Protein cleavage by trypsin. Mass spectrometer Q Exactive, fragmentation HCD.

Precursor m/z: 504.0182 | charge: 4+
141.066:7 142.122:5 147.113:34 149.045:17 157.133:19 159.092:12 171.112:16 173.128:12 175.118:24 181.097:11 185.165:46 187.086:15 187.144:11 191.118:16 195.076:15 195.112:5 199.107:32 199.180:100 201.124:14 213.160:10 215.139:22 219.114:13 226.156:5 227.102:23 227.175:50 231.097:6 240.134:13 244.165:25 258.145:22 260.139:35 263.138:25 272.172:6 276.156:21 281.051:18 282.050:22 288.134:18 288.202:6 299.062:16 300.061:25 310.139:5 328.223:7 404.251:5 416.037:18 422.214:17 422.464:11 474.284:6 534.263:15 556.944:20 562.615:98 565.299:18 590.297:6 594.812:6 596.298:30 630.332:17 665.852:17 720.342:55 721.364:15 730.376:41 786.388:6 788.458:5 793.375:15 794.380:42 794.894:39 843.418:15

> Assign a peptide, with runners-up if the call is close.
LLTPEEAAQREEELKEK (confidence 99%)

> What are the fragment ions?
y(1) 147.113; y(2) 276.156; y(3) 404.251; y(9)(2+) 594.812; y(10)(2+) 630.332; y(11)(2+) 665.852; y(12)(2+) 730.376; y(13)(2+) 794.894; y(14)(2+) 843.418; y(14)(3+) 562.615; y(14)(4+) 422.214; y(15)(3+) 596.298; b(2) 227.175; b(3) 328.223; y(2)-H2O 258.145; y(12)-H2O(2+) 721.364; y(13)-NH3(2+) 786.388; a(2) 199.180; y(14)(4+) isotope 422.464